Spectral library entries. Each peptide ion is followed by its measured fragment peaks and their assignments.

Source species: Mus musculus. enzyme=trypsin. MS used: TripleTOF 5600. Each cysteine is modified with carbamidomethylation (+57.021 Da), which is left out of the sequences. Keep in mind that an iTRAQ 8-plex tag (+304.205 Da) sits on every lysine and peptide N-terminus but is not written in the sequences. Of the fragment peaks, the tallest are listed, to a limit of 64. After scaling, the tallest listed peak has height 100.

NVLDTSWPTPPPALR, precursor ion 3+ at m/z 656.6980
130.064 ... 10, 132.080 ... 12
141.091 ... 7, 141.100 ... 9
143.102 ... 9, 147.108 ... 13
158.093 ... 10 = y1-NH3, 159.091 ... 74 = immonium W
160.089 ... 8, 161.110 ... 7
171.113 ... 7, 175.118 ... 35 = y1
201.181 ... 20, 203.180 ... 9
219.195 ... 8, 249.161 ... 10
258.106 ... 13, 277.174 ... 8 = y5++
304.226 ... 7, 305.210 ... 12 = intact tag
327.144 ... 8, 344.171 ... 17
361.198 ... 7, 371.198 ... 10
418.292 ... 9, 419.252 ... 37 = b1
440.274 ... 10, 456.292 ... 15 = y4
468.273 ... 36, 474.279 ... 11
490.323 ... 10 = a2, 518.320 ... 33 = b2
536.318 ... 8 = y5-NH3, 553.350 ... 26 = y5
581.350 ... 16, 631.408 ... 11 = b3
633.384 ... 7 = y6-NH3, 650.395 ... 47
650.399 ... 7 = y6, 709.408 ... 9
731.384 ... 16, 746.428 ... 19 = b4
746.451 ... 8, 751.446 ... 12 = y7
761.426 ... 11, 804.461 ... 7
830.482 ... 14 = y8-H2O, 838.450 ... 8
838.467 ... 9, 844.471 ... 33
848.489 ... 45 = y8, 848.517 ... 19
916.502 ... 14 = b6-H2O, 934.513 ... 12 = b6
1007.524 ... 100, 1007.568 ... 18
1091.547 ... 8, 1093.553 ... 13
1147.615 ... 7, 1165.595 ... 12
1165.640 ... 18, 1167.639 ... 15
1171.636 ... 12, 1311.759 ... 38
Certainty: 99%

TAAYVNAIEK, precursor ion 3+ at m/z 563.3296
129.102 ... 4, 136.075 ... 50 = immonium Y
141.064 ... 3, 141.092 ... 6
141.101 ... 4, 143.101 ... 11
145.103 ... 12, 147.108 ... 9
157.132 ... 3, 158.090 ... 5 = int. NA-CO
159.102 ... 4, 160.087 ... 11
162.094 ... 3, 163.110 ... 3
171.058 ... 9, 186.086 ... 6 = int. NA
201.182 ... 38, 203.183 ... 14
205.189 ... 6, 214.118 ... 7 = int. VN
215.140 ... 3, 219.192 ... 22
221.193 ... 9, 223.199 ... 3
233.129 ... 3, 235.142 ... 4
240.134 ... 4, 254.148 ... 3
258.144 ... 3, 285.154 ... 3 = int. VNA
298.155 ... 3, 305.209 ... 8 = intact tag
344.163 ... 4, 362.173 ... 3
362.231 ... 5, 388.247 ... 14
404.279 ... 3, 406.256 ... 17 = b1
420.235 ... 4, 431.290 ... 3
433.263 ... 3, 449.296 ... 4 = a2
451.314 ... 37 = y1, 459.279 ... 10
459.293 ... 5 = b2-H2O, 476.288 ... 3
477.293 ... 41 = b2, 487.313 ... 4
520.334 ... 12 = a3, 530.321 ... 6 = b3-H2O
547.329 ... 8, 548.331 ... 100 = b3
579.358 ... 3, 580.355 ... 38 = y2
683.396 ... 19 = a4, 693.435 ... 14 = y3
710.395 ... 4, 711.395 ... 94 = b4
764.477 ... 7 = y4, 782.463 ... 3 = a5
810.463 ... 25 = b5, 878.520 ... 5 = y5
924.506 ... 20 = b6, 995.541 ... 21 = b7
Certainty: 99%

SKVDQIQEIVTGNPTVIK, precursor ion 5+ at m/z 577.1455
110.071 ... 37, 136.076 ... 20
141.096 ... 30, 143.100 ... 26
143.110 ... 9, 145.105 ... 25
147.107 ... 22, 159.102 ... 11
160.087 ... 37, 162.093 ... 15
171.056 ... 8, 171.111 ... 9
175.120 ... 17, 181.096 ... 12
185.094 ... 10, 199.109 ... 10
201.126 ... 14, 201.182 ... 61
203.182 ... 27, 205.190 ... 12
213.089 ... 13, 219.192 ... 50
221.192 ... 23, 233.135 ... 9
241.085 ... 10, 255.084 ... 14
258.106 ... 8, 273.121 ... 9 = int. TGN
305.209 ... 18, 305.212 ... 27 = intact tag
312.151 ... 9, 312.177 ... 22
315.182 ... 11, 323.221 ... 26
374.227 ... 11, 376.247 ... 9
404.280 ... 19, 418.299 ... 13
420.238 ... 23, 426.202 ... 14
440.278 ... 36, 451.315 ... 100 = y1
508.325 ... 8, 513.297 ... 9
533.323 ... 12, 548.357 ... 10
564.396 ... 43 = y2, 632.385 ... 10
637.387 ... 8, 663.477 ... 15 = y3
690.407 ... 8, 704.414 ... 9
704.434 ... 9 = b7++, 747.395 ... 10
747.420 ... 24, 792.459 ... 9
824.551 ... 10 = b2, 836.458 ... 9
861.585 ... 9 = y5, 1037.612 ... 46
1166.699 ... 44 = b5, 1279.787 ... 12 = b6
1536.862 ... 16 = b8, 1649.974 ... 9 = b9
Certainty: 99%

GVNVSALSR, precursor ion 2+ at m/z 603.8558
112.084 ... 2, 143.100 ... 5
145.105 ... 2, 145.113 ... 2
147.107 ... 2, 157.100 ... 2
158.082 ... 3, 160.087 ... 16
161.110 ... 2, 162.092 ... 4
166.101 ... 2, 175.118 ... 9 = y1
186.124 ... 2, 201.182 ... 9
203.181 ... 2, 219.191 ... 4
245.123 ... 4 = y2-NH3, 317.191 ... 2
357.160 ... 2, 358.207 ... 3 = y3-NH3
362.231 ... 10 = b1, 375.232 ... 2 = y3
433.298 ... 3 = a2, 433.319 ... 2
446.271 ... 2 = y4, 461.290 ... 3
461.308 ... 2 = b2, 533.301 ... 4 = y5
533.319 ... 2, 575.341 ... 6 = b3
594.856 ... 3 = precursor-H2O++, 632.365 ... 3 = y6
646.415 ... 2, 674.394 ... 2
746.395 ... 6, 746.425 ... 4 = y7
746.442 ... 2, 761.446 ... 2 = b5
832.471 ... 2, 832.494 ... 2 = b6
845.478 ... 3 = y8, 845.505 ... 4
902.505 ... 58, 903.469 ... 3
903.524 ... 5, 903.555 ... 2
950.547 ... 4, 986.543 ... 2
988.514 ... 7, 988.561 ... 2
1015.512 ... 2, 1046.597 ... 3
1058.587 ... 3, 1060.589 ... 4
1060.619 ... 3, 1062.581 ... 6
1062.610 ... 8, 1062.633 ... 7
1063.658 ... 2, 1064.610 ... 5
1066.635 ... 2, 1142.578 ... 2
1189.670 ... 3, 1206.703 ... 100 = precursor
Certainty: 99%